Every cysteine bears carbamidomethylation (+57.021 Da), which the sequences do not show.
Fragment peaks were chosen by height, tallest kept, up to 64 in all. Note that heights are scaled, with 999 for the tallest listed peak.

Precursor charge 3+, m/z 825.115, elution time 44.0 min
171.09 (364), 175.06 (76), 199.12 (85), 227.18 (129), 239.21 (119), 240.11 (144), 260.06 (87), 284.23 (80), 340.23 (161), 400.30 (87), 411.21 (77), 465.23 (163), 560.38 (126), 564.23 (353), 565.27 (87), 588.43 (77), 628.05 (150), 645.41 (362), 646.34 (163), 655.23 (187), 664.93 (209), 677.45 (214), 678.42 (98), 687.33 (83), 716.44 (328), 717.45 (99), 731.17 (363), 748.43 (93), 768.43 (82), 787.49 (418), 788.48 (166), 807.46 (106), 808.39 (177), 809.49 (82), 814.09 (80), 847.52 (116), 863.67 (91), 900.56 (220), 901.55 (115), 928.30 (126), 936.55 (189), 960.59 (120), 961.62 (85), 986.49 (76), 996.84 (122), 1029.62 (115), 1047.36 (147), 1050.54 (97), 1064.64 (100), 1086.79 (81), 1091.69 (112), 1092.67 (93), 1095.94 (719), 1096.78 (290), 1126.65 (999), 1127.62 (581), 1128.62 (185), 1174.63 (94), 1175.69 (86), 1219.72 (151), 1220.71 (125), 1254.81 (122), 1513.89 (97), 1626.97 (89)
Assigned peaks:
mz,ion
1126.65,y12
1095.94,y21^2+
1127.62,y12 iso1
787.49,y9
171.09,b2
731.17,y21^3+
645.41,y7
564.23,y12^2+
716.44,y8
900.56,y10
664.93,y19^3+
788.48,y9 iso1
646.34,y7 iso1
1219.72,b11
628.05,y13^2+
1047.36,y20^2+
928.30,y18^2+
1220.71,b11 iso1
996.84,y19^2+
1254.81,y13
960.59,b9
847.52,b8
901.55,y10 iso1
1029.62,y11
1091.69,b10
717.45,y8 iso1
1513.89,y15
748.43,b7
1092.67,b10 iso1
863.67,y17^2+
1626.97,y16
400.30,y4
961.62,b9 iso1
284.23,b3
814.09,y16^2+
588.43,y6
175.06,y1
Peptide call: AVIPTHEVLMQKPELAAGSTPGAR
Posterior probability: 0.99
Molecular formula: C108H181N31O33S; Calculated mass: 2472.3159 Da; Matched intensity: 70%; Cleavages seen: 19 of 23; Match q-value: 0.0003; Taxon: Trypanosoma brucei; Observed mass: 2472.323 Da

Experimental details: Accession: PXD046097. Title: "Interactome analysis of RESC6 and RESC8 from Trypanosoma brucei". Source organism: Trypanosoma brucei. Sample conditions: strain: procyclic form 29-13; material: mitochondrial extract; extract: streptavidin pulldown of biotinylated proteins; genotype: RESC8-TurboID, RESC14 RNAi. Digest: trypsin. MS/MS on Orbitrap Fusion Lumos, fragmentation by HCD. Low-resolution MS/MS; allow 0.5 m/z on fragment masses.